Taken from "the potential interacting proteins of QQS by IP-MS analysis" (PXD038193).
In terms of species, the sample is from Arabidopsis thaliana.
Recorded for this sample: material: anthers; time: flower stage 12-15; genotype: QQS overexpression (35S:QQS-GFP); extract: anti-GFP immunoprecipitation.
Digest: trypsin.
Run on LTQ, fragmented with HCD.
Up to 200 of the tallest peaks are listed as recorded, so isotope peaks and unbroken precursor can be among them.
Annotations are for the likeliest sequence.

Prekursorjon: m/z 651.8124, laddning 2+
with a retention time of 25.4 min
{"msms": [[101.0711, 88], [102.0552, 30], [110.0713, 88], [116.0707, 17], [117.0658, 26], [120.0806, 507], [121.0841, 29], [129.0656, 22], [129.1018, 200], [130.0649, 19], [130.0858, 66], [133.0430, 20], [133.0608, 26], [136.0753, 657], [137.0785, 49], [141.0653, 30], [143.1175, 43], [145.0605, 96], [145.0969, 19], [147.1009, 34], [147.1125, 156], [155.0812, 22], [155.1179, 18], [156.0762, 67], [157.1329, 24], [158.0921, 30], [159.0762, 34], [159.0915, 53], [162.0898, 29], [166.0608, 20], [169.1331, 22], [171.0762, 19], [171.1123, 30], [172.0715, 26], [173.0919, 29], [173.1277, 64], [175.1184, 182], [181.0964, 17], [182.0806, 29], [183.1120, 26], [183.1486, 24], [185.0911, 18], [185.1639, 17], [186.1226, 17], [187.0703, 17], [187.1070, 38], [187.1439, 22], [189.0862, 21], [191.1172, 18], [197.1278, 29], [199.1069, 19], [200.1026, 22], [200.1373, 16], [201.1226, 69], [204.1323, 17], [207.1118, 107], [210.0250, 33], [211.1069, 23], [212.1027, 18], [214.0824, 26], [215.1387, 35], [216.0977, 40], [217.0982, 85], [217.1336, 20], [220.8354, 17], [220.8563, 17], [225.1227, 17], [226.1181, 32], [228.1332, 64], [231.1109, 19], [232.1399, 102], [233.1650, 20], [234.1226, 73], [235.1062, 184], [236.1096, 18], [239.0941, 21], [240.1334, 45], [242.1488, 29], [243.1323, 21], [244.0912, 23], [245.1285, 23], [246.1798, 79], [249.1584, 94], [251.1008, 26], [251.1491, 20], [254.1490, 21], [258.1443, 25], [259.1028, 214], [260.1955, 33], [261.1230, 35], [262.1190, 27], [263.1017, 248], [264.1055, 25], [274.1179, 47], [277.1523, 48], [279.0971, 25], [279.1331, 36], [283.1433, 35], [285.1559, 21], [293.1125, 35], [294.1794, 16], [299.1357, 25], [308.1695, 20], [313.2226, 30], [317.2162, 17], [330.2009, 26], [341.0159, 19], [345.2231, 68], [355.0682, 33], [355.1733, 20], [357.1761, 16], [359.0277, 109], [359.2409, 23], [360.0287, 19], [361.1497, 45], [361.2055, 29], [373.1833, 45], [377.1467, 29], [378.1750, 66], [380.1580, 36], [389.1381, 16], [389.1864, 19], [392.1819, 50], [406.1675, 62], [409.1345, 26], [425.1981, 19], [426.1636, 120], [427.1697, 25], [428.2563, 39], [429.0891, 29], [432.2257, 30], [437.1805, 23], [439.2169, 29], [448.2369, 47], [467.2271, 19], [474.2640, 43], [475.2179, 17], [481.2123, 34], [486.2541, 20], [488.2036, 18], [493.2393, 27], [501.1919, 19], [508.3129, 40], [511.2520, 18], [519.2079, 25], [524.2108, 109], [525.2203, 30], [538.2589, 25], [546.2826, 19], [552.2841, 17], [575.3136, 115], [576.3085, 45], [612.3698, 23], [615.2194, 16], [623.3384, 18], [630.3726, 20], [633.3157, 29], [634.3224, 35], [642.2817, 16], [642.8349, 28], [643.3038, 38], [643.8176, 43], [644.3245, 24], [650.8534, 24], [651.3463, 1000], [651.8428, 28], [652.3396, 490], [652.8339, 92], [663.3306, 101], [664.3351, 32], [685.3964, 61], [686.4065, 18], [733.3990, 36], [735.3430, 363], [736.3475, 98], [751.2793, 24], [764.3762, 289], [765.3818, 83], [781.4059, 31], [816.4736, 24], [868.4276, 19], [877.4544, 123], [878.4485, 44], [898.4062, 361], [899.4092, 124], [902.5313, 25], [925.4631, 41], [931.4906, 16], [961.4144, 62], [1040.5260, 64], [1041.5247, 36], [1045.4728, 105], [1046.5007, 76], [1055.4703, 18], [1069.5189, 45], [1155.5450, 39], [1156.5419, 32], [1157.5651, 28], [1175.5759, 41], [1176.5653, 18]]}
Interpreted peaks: 136.0753 [imm Y], 120.0806 [imm F], 764.3762 [y7], 263.1017 [b2], 129.1018 [y1-H2O], 235.1062 [a2], 147.1125 [y1], 877.4544 [y8], 426.1636 [b3], 663.3306 [y6], 101.0711 [imm Q], 765.3818 [y7 13C], 246.1798 [y2], 130.0858 [y1-NH3], 1040.5260 [y9], 392.1819 [internal DYL], 137.0785 [imm Y 13C], 448.2369 [y4], 1155.5450 [y10], 643.3038 [precursor-NH3(2+)], 1041.5247 [y9 13C], 664.3351 [y6 13C], 1156.5419 [y10 13C], 121.0841 [imm F 13C], 361.2055 [y3], 427.1697 [b3 13C], 264.1055 [b2 13C], 236.1096 [a2 13C]
Match: FDYLTSQSDVK [0.99]
Theoretical neutral mass: 1301.6139 Da | Mass error: -2.8 ppm | Intensity explained: 29% | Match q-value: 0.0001 | Observed mass: 1301.610 Da | Order not fixed by the main ion series: S6-Q7